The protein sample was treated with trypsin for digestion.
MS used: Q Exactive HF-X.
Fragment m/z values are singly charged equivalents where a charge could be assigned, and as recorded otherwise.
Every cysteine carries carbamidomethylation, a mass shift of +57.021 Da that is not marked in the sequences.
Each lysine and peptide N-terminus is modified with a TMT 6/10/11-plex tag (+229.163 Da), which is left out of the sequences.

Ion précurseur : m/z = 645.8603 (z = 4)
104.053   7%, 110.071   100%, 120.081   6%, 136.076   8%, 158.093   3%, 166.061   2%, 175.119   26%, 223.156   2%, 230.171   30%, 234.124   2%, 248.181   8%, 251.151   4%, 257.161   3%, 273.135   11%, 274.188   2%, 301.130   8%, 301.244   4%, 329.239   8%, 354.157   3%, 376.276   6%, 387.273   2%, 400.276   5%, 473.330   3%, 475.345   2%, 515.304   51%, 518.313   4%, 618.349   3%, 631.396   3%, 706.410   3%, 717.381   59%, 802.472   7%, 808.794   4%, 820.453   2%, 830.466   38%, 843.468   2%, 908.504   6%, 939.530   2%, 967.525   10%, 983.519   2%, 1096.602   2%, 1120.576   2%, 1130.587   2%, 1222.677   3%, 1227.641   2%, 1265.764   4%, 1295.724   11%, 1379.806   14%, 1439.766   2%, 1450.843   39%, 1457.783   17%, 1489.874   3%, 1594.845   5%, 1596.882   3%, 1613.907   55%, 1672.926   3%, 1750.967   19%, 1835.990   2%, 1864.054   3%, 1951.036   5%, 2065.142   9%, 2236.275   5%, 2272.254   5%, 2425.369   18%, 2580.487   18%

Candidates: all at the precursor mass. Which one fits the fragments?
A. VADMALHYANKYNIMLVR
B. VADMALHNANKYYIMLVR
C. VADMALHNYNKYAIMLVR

Answer: A
Ion types: b and y; matched: 21 for A, 14 for B and 14 for C.

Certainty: very strong, 99%
Ions assigned: 110.071: imm(H), 717.381: b5, 1613.907: y11, 515.304: b3, 1450.843: y10, 830.466: b6, 230.171: tag ion, 175.119: y1, 1750.967: y12, 1379.806: y9, 273.135: int HY-CO, 967.525: b7, 136.076: imm(Y), 301.130: int HY, 329.239: b1, 802.472: a6, 104.053: imm(M), 908.504: y7, 400.276: b2, 1265.764: y8, 518.313: y4, 301.244: a1, 251.151: int LH, 1596.882: y11-NH3, 1672.926: b11, 158.093: y1-NH3, 1864.054: y13, 706.410: int YANK, 631.396: y5, 257.161: y2-NH3, 387.273: y3, 939.530: a7, 1835.990: b12, 274.188: y2, 223.156: int LH-CO, 1130.587: b8